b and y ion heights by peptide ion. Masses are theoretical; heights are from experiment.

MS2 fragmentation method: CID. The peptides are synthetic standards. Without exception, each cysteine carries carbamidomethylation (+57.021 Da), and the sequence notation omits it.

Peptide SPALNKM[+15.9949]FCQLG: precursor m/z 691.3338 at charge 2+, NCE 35
#1 256.1292|11 <b3>
#2 317.1819|4 <y3>
#3 369.2133|11 <b4>
#4 453.2311|1 <b8^2+>
#5 477.2126|8 <y4>
#6 483.2562|11 <b5>
#7 533.2465|4 <b9^2+>
#8 563.7728|3 <y9^2+>
#9 597.2758|56 <b10^2+>
#10 599.2914|6 <y10^2+>
#11 611.3511|6 <b6>
#12 624.2810|3 <y5>
#13 647.8177|6 <y11^2+>
#14 653.8177|100 <b11^2+>
#15 758.3865|6 <b7>
#16 771.3164|3 <y6>
#17 899.4114|10 <y7>
#18 905.4550|20 <b8>
#19 1013.4543|23 <y8>
#20 1065.4856|16 <b9>
#21 1126.5383|7 <y9>
#22 1193.5442|7 <b10>
#23 1197.5754|3 <y10>

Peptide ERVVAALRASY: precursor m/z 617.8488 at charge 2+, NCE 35
#1 269.1132|7 <y2>
#2 286.1510|5 <b2>
#3 340.1503|1 <y3>
#4 385.2194|2 <b3>
#5 425.7427|1 <y8^2+>
#6 448.2773|13 <b8^2+>
#7 475.2769|3 <y9^2+>
#8 483.7958|2 <b9^2+>
#9 484.2878|4 <b4>
#10 496.2514|3 <y4>
#11 527.3118|11 <b10^2+>
#12 553.3275|100 <y10^2+>
#13 555.3250|4 <b5>
#14 609.3355|22 <y5>
#15 626.3621|4 <b6>
#16 680.3726|7 <y6>
#17 739.4461|7 <b7>
#18 751.4097|14 <y7>
#19 850.4781|13 <y8>
#20 949.5466|24 <y9>

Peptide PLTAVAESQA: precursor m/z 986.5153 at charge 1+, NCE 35
#1 312.1918|3 <b3>
#2 383.2289|6 <b4>
#3 434.1881|2 <y4>
#4 482.2973|25 <b5>
#5 505.2253|4 <y5>
#6 553.3344|22 <b6>
#7 604.2937|4 <y6>
#8 675.3308|5 <y7>
#9 682.3770|57 <b7>
#10 769.4091|46 <b8>
#11 776.3785|7 <y8>
#12 897.4677|100 <b9>

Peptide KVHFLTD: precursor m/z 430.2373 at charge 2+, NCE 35
#1 134.0448|4 <y1>
#2 228.1707|4 <b2>
#3 235.0925|46 <y2>
#4 256.6526|1 <b4^2+>
#5 313.1947|11 <b5^2+>
#6 316.6556|2 <y5^2+>
#7 348.1765|12 <y3>
#8 363.7185|100 <b6^2+>
#9 365.2296|37 <b3>
#10 366.1898|7 <y6^2+>
#11 495.2449|19 <y4>
#12 512.2980|15 <b4>
#13 625.3820|50 <b5>
#14 632.3038|16 <y5>
#15 726.4297|14 <b6>
#16 731.3723|4 <y6>

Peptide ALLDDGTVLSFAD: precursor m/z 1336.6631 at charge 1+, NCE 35
#1 413.2395|4 <b4>
#2 439.1823|2 <y4>
#3 552.2664|4 <y5>
#4 585.2878|4 <b6>
#5 651.3348|9 <y6>
#6 686.3356|7 <b7>
#7 752.3825|5 <y7>
#8 785.4039|35 <b8>
#9 809.4039|10 <y8>
#10 898.4880|43 <b9>
#11 924.4309|8 <y9>
#12 985.5201|32 <b10>
#13 1039.4579|8 <y10>
#14 1132.5885|46 <b11>
#15 1152.5419|10 <y11>
#16 1203.6256|100 <b12>

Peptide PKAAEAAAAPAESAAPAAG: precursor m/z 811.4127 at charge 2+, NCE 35
#1 315.1663|31 <y4>
#2 368.2292|1 <b4>
#3 386.2034|6 <y5>
#4 439.7402|2 <b10^2+>
#5 457.2405|5 <y6>
#6 497.2718|4 <b5>
#7 544.2725|3 <y7>
#8 568.3090|9 <b6>
#9 583.2960|2 <b13^2+>
#10 618.8146|11 <b14^2+>
#11 639.3461|16 <b7>
#12 654.3331|6 <b15^2+>
#13 673.3151|2 <y8>
#14 702.8595|9 <b16^2+>
#15 710.3832|32 <b8>
#16 738.3781|22 <b17^2+>
#17 744.3522|1 <y9>
#18 773.8966|23 <b18^2+>
#19 781.4203|82 <b9>
#20 841.4050|53 <y10>
#21 878.4730|8 <b10>
#22 912.4421|20 <y11>
#23 949.5101|11 <b11>
#24 983.4792|4 <y12>
#25 1054.5164|2 <y13>
#26 1078.5527|10 <b12>
#27 1125.5535|3 <y14>
#28 1165.5848|4 <b13>
#29 1236.6219|14 <b14>
#30 1307.6591|100 <b15>